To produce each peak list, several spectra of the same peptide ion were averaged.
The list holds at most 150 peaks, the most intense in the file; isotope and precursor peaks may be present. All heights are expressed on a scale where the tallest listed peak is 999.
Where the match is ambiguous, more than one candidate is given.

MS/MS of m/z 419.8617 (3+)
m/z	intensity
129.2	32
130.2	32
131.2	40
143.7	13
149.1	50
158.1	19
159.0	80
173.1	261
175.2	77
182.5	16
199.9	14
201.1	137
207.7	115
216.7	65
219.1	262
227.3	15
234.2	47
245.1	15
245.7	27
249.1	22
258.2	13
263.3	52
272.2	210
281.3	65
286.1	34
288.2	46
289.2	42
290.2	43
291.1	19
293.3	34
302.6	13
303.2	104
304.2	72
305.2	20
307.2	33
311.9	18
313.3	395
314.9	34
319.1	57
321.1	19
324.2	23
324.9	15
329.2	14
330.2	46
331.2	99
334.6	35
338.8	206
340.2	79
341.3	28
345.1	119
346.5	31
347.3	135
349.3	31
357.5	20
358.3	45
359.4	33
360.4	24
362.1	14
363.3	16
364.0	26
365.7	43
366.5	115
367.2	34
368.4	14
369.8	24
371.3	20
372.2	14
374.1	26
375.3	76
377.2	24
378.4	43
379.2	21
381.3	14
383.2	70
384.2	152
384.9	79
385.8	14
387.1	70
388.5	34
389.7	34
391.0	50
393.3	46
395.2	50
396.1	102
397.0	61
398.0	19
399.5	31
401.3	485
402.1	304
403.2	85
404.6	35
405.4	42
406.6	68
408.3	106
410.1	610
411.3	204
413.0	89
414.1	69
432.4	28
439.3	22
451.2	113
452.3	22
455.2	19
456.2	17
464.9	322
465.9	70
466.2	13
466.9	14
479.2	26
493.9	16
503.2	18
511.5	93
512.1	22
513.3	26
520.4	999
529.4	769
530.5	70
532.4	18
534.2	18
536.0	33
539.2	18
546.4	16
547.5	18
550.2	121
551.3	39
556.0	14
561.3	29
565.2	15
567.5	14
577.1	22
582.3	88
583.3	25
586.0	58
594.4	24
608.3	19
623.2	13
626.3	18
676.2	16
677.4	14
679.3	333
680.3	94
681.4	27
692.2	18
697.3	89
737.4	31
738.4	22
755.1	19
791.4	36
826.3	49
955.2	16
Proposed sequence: SLEHDDEEKR
Match probability: 99%
PTMs: none
Monoisotopic mass: 1256.5633 Da
Protein: AP-2 complex subunit alpha (apl3, Q9C0W7)
Location: 19-28
Species: Schizosaccharomyces pombe
Peak identities:
  175.2 y1
  303.2 y2
  432.4 y3
  561.3 y4
  338.8 y5(2+)
  791.4 y6
  396.1 y6(2+)
  464.9 y7(2+)
  529.4 y8(2+)
  201.1 b2
  330.2 b3
  582.3 b5
  697.3 b6
  826.3 b7
  520.4 y8-H2O(2+)
  679.3 b6-H2O
  173.1 a2
  583.3 b5 13C
  680.3 b6-H2O 13C

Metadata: The biological material was derived from Schizosaccharomyces pombe. The fragments were produced by CID. Low-resolution MS/MS; allow 0.5 m/z on fragment masses.